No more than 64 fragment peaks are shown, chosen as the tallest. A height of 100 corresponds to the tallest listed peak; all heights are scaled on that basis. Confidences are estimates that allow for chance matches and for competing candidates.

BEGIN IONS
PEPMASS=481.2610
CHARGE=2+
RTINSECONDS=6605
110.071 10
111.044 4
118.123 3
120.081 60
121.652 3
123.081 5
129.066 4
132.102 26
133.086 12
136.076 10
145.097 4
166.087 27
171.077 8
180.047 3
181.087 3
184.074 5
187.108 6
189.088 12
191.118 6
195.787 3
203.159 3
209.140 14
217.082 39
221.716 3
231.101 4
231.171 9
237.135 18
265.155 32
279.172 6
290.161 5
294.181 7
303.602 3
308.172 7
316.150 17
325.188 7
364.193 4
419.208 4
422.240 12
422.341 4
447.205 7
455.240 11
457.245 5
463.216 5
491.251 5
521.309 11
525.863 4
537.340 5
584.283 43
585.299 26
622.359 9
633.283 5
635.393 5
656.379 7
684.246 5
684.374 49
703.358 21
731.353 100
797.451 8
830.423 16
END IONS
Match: HVAFEFVL [99%]
Calculated mass: 960.5069 Da; Matched intensity: 45%; Backbone bonds with an ion: 6 of 7; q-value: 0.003; Protein match: Beta-1,3-galactosyltransferase 6 (B3GALT6, Q96L58); Observed mass: 960.507 Da
Fragment ions:
  110.07 imm(H)
  120.08 imm(F)
  132.10 y1
  209.14 a2
  231.17 y2
  237.14 b2
  290.16 b3-18
  308.17 b3
  455.24 b4
  584.28 b5
  703.36 a6
  731.35 b6
  830.42 b7

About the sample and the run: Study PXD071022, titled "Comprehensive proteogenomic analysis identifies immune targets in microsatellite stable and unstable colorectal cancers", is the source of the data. Material from Homo sapiens was analysed. The sample: material: primary tumor tissue (large intestine); clinical group: colorectal adenocarcinoma; extract: HLA class I peptides (W6/32 immunoprecipitation). The peptides under study were measured in the absence of a protease digestion step. The data come from Orbitrap Ascend.